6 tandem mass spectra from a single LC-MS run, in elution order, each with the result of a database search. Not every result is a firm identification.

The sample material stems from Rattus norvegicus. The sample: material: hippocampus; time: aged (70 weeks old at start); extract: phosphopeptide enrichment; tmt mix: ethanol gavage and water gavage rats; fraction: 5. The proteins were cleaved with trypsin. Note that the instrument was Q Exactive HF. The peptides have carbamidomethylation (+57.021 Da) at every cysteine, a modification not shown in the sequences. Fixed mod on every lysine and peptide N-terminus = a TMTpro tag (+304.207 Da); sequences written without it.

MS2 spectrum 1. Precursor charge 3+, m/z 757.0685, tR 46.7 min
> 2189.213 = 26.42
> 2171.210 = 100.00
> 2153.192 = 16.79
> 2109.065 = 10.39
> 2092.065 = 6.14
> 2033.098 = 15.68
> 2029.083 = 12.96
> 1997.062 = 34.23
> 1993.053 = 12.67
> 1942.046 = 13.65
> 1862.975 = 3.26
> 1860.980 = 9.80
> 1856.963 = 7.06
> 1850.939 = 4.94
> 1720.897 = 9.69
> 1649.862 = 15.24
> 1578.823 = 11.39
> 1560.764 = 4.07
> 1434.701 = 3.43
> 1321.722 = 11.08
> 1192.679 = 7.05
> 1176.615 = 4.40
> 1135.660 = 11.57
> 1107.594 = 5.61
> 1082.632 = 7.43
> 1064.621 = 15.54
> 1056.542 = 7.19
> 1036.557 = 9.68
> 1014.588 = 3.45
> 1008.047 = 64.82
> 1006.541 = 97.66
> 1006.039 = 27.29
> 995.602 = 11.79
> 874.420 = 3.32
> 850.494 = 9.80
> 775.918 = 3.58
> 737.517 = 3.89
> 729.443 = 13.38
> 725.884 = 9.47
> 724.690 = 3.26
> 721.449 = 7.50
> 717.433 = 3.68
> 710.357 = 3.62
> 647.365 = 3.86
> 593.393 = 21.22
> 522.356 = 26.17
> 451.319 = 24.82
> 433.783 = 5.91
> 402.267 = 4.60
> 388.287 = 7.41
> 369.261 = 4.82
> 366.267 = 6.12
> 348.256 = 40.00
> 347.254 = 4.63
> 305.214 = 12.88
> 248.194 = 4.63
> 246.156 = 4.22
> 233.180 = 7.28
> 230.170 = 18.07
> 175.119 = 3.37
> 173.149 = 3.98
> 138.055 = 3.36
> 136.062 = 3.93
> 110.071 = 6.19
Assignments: 451.319 y1; 522.356 y2; 593.393 y3; 721.449 y4; 850.494 y5; 1036.557 y7; 1107.594 y8; 737.517 b1; 369.261 b1(2+); 433.783 b2(2+); 995.602 b3; 710.357 b7(2+); 874.420 b10(2+); 1176.615 y9-H3PO4; 1434.701 y11-H3PO4; 1064.621 b4-H3PO4; 1135.660 b5-H3PO4; 1192.679 b6-H3PO4; 1321.722 b7-H3PO4; 725.884 b8-H3PO4(2+); 1578.823 b9-H3PO4; 1649.862 b10-H3PO4; 1720.897 b11-H3PO4; 305.214 whole tag
Assignment: KEES[+79.9663]AGEEQAAK (secure)
Precursor error: +0.7 ppm; Cleavages seen: 10 of 11; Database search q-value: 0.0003; Protein's organism: Rattus norvegicus

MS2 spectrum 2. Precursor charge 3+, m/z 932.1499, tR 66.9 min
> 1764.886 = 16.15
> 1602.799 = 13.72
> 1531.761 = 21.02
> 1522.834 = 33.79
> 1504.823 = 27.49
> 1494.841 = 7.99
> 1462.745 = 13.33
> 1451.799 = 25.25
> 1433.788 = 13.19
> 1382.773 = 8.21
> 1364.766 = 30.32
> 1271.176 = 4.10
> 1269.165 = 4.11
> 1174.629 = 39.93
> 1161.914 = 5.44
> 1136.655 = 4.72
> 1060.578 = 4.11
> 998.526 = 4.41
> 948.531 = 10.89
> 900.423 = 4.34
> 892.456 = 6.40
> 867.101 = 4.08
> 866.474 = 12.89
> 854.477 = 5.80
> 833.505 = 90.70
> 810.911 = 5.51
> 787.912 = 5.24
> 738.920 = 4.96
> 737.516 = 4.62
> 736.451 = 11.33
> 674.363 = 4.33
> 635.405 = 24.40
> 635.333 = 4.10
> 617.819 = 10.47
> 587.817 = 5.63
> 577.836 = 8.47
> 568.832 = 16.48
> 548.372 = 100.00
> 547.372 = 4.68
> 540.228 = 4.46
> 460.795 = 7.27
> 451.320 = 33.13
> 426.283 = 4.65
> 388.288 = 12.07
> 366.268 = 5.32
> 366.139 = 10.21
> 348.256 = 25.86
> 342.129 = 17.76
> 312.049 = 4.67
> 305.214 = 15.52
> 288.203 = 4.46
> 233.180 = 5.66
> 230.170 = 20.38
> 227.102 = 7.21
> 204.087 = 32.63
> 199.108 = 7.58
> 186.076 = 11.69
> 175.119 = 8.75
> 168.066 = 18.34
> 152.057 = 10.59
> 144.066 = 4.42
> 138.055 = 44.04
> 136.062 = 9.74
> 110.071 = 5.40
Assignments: 451.320 y1; 548.372 y2; 635.405 y3; 736.451 y4; 833.505 y5; 948.531 y6; 1174.629 y8; 587.817 y8(2+); 737.516 b1; 426.283 b2(2+); 617.819 b5(2+); 674.363 b6(2+); 1462.745 b7; 810.911 b9(2+); 460.795 b3-H3PO4(2+); 1136.655 b5-H3PO4; 568.832 b5-H3PO4(2+); 1364.766 b7-H3PO4; 1451.799 b8-H3PO4; 1531.761 b8-H2O; 1522.834 b9-H3PO4; 1602.799 b9-H2O; 199.108 int(PT); 227.102 int(PE); 342.129 int(PED); 540.228 int(PEDPT); 305.214 whole tag
Assignment: KNS[+79.9663]TDLDSAPEDPTSPK (probable)
Precursor error: +0.8 ppm; Cleavages seen: 12 of 16; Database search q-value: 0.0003; Protein's organism: Rattus norvegicus

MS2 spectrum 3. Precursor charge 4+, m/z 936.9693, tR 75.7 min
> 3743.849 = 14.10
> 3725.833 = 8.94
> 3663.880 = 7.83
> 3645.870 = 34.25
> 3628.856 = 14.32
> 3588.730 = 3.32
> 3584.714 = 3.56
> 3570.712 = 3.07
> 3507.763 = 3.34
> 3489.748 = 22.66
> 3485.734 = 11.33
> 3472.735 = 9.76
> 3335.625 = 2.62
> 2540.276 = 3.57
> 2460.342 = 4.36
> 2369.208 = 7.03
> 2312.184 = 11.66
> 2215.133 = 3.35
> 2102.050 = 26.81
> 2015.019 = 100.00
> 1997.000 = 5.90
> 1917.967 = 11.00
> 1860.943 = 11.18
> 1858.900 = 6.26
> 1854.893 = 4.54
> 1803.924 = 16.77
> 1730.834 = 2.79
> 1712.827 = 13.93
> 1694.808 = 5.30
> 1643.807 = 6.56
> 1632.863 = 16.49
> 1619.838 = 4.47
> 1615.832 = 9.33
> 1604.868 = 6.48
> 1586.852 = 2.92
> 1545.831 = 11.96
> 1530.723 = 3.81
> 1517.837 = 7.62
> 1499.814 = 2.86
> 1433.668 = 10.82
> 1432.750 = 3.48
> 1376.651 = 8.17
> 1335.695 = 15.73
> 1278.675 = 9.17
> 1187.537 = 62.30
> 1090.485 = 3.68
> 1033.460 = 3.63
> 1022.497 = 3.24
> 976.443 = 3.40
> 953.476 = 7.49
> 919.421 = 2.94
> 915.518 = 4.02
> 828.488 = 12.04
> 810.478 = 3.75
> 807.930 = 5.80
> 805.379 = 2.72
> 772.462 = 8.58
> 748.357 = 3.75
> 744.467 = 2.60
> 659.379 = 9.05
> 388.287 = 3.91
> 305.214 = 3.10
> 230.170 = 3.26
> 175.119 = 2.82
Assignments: 175.119 y1; 748.357 y8; 805.379 y9; 919.421 y11; 976.443 y12; 1033.460 y13; 1090.485 y14; 1187.537 y15; 1619.838 y16; 1803.924 y18; 1860.943 y19; 1917.967 y20; 2015.019 y21; 2102.050 y22; 2215.133 y23; 2312.184 y24; 2369.208 y25; 2540.276 y27; 1376.651 b9; 1433.668 b10; 1530.723 b11; 1643.807 b12; 1730.834 b13; 3570.712 b33; 1997.000 y21-H2O; 659.379 b3-H3PO4; 772.462 b4-H3PO4; 953.476 b5-H2O; 1278.675 b9-H3PO4; 1335.695 b10-H3PO4; 1432.750 b11-H3PO4; 1545.831 b12-H3PO4; 1632.863 b13-H3PO4; 1712.827 b13-H2O; 2460.342 b19-H3PO4; 3472.735 b33-H3PO4; 828.488 int(PGGPSK); 305.214 whole tag
Assignment: RES[+79.9663]LTSFGNGPLSPGGPSKPGGGGGGPGSGSTSR (probable)
Precursor error: -0.9 ppm; Cleavages seen: 18 of 33; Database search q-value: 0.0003; Protein's organism: Rattus norvegicus

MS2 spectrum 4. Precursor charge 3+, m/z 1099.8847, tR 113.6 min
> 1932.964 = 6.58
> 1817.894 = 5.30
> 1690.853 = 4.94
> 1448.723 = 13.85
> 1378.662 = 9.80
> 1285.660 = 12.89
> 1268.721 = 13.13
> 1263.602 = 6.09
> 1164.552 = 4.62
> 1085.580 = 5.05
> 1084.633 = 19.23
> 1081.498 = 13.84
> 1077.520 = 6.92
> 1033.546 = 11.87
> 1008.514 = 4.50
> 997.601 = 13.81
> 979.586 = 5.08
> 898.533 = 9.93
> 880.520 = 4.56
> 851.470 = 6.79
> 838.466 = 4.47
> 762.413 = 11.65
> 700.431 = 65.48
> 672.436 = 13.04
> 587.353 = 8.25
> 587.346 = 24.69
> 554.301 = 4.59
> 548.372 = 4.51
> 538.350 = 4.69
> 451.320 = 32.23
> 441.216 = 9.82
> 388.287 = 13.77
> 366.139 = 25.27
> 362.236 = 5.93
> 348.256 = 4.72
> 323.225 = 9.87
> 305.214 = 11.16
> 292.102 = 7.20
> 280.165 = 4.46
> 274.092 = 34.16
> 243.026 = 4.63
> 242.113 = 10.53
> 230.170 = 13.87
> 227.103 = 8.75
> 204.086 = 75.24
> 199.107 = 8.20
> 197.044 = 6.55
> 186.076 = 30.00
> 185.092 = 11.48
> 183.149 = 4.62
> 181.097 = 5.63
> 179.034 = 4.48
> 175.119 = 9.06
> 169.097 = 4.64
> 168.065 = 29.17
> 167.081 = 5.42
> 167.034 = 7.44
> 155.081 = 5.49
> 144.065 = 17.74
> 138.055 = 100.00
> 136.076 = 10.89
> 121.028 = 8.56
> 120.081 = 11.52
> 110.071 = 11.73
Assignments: 362.236 b1; 587.346 b3; 700.431 b4; 898.533 b6; 997.601 b7; 1084.633 b8; 1268.721 b10; 185.092 y2-H3PO4; 242.113 y3-H3PO4; 1081.498 y10-H3PO4; 1378.662 y13-H3PO4; 880.520 b6-H2O; 979.586 b7-H2O; 672.436 a4; 441.216 int(PPVM[+15.9949]); 554.301 int(PPVM[+15.9949]I); 110.071 imm H; 136.076 imm Y; 305.214 whole tag
Assignment: GPQLPTVSPSPPVM[+15.9949]IPTVPHAEYIEGS[+79.9663]P (probable)
Precursor error: -1.3 ppm; Cleavages seen: 7 of 27; Protein's organism: Rattus norvegicus

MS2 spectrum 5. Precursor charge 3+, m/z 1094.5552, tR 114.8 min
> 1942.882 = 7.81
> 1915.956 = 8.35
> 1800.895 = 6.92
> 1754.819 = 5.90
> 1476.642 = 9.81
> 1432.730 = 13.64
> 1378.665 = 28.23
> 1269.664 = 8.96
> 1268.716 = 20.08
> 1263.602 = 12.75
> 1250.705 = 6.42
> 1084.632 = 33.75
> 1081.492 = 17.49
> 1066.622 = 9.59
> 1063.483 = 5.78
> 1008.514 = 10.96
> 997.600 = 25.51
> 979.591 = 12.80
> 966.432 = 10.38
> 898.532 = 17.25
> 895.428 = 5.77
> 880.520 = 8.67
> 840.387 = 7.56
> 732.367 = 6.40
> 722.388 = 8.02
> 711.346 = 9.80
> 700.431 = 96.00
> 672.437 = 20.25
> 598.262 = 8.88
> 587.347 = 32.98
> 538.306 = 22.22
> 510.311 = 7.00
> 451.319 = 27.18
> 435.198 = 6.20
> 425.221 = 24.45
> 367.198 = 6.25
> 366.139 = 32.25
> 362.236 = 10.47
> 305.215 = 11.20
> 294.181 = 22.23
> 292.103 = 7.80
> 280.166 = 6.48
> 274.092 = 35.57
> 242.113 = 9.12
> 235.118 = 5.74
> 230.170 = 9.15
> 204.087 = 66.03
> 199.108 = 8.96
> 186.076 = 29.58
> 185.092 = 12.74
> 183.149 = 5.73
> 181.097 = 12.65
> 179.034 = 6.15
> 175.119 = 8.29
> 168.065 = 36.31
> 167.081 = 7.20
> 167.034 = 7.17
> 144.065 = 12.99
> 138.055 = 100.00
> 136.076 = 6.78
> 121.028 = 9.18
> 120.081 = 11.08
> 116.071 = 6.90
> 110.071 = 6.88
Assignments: 116.071 y1; 1476.642 y13; 362.236 b1; 587.347 b3; 700.431 b4; 898.532 b6; 997.600 b7; 1084.632 b8; 1268.716 b10; 185.092 y2-H3PO4; 242.113 y3-H3PO4; 1081.492 y10-H3PO4; 1378.665 y13-H3PO4; 1915.956 y18-H3PO4; 880.520 b6-H2O; 979.591 b7-H2O; 1066.622 b8-H2O; 1250.705 b10-H2O; 672.437 a4; 294.181 int(PPV); 425.221 int(PPVM); 435.198 int(PHAE); 538.306 int(PPVMI); 598.262 int(PHAEY); 711.346 int(PHAEYI); 110.071 imm H; 136.076 imm Y; 305.215 whole tag
Assignment: GPQLPTVSPSPPVMIPTVPHAEYIEGS[+79.9663]P (probable)
Precursor error: +0.7 ppm; Cleavages seen: 9 of 27; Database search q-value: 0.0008; Protein's organism: Rattus norvegicus

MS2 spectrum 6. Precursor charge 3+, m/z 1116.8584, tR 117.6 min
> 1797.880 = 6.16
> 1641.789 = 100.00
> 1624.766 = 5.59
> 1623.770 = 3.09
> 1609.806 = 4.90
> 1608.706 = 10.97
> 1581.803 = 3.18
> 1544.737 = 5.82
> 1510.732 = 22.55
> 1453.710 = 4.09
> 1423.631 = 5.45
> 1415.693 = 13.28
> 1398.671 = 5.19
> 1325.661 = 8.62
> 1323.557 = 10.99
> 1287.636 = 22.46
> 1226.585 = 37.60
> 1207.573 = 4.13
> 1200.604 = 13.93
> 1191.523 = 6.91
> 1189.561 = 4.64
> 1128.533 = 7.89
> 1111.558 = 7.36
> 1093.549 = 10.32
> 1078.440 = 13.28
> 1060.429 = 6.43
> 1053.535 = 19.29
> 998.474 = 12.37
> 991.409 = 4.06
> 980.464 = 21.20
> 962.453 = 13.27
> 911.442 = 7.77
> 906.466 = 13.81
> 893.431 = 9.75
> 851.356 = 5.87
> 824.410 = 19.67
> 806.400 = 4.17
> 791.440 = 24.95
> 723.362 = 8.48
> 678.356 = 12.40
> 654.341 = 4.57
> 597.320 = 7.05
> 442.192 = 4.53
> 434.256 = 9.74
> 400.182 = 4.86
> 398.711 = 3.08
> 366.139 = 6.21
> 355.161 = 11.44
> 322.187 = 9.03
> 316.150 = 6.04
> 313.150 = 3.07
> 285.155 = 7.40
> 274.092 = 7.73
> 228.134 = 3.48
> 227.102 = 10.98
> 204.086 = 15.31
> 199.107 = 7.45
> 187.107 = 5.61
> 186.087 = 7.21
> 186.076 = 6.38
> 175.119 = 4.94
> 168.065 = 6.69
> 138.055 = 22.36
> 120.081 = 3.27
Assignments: 175.119 y1; 322.187 y2; 678.356 y5; 791.440 y6; 906.466 y7; 1053.535 y8; 1200.604 y9; 1287.636 y10; 1415.693 y11; 1544.737 y12; 1641.789 y13; 1797.880 y15; 434.256 b1; 597.320 b2; 654.341 b3; 1423.631 b10; 1608.706 b12; 1398.671 y11-NH3; 1623.770 y13-H2O; 1624.766 y13-NH3; 723.362 b4-H3PO4; 824.410 b5-H3PO4; 911.442 b6-H3PO4; 991.409 b6-H2O; 998.474 b7-H3PO4; 1078.440 b7-H2O; 1111.558 b8-H3PO4; 1191.523 b8-H2O; 1226.585 b9-H3PO4; 1325.661 b10-H3PO4; 1453.710 b11-H3PO4; 1510.732 b12-H3PO4; 1609.806 b13-H3PO4; 186.087 int(QG); 199.107 int(PE-CO); 227.102 int(PE); 228.134 int(VQ); 285.155 int(VQG); 316.150 int(SID); 355.161 int(PEQ); 400.182 int(DVQG); 442.192 int(PEQS); 120.081 imm F
Assignment: EYGS[+79.9663]TSSIDVQGVPEQSFFDILNEFR (favoured); EYGST[+79.9663]SSIDVQGVPEQSFFDILNEFR (outside chance); EYGSTS[+79.9663]SIDVQGVPEQSFFDILNEFR (outside chance)
Protein's organism: Rattus norvegicus